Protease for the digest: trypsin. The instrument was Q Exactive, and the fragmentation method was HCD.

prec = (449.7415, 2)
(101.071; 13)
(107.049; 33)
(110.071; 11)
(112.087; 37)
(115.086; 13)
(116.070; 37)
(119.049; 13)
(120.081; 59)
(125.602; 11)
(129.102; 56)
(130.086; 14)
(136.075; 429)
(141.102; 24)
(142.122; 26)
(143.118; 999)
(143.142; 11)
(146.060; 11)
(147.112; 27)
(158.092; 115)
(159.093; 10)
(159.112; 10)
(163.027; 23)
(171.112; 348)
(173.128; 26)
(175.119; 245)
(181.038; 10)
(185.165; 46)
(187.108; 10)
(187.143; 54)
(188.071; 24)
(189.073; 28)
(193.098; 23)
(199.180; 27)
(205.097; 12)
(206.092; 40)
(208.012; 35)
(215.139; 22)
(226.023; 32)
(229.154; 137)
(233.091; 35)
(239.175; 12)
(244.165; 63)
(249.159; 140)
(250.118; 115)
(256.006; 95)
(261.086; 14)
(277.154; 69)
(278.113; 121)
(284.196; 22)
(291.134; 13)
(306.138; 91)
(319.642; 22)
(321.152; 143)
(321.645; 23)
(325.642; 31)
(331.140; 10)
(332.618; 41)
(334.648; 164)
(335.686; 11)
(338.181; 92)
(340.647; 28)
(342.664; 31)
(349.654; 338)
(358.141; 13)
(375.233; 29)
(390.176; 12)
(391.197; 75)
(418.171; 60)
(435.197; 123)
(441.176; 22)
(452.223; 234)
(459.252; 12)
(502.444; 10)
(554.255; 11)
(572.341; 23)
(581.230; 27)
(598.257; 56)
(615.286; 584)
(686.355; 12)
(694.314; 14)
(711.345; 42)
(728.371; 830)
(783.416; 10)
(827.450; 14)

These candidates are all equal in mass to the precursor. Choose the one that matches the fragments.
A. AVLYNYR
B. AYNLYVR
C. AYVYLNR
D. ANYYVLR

A, sequence AVLYNYR.

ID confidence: very high, 99%
Marked peaks: 143.118 a2; 728.371 y5; 615.286 y4; 136.075 immonium Y; 171.112 b2; 175.119 y1; 452.223 y3; 321.152 y2-NH3; 249.159 LY-CO internal; 435.197 y3-NH3; 278.113 YN internal; 158.092 y1-NH3; 250.118 YN-CO internal; 338.181 y2; 391.197 LYN internal; 277.154 LY internal; 598.257 y4-NH3; 711.345 y5-NH3; 112.087 immonium R-NH3; 441.176 YNY internal; 284.196 b3; 554.255 LYNY internal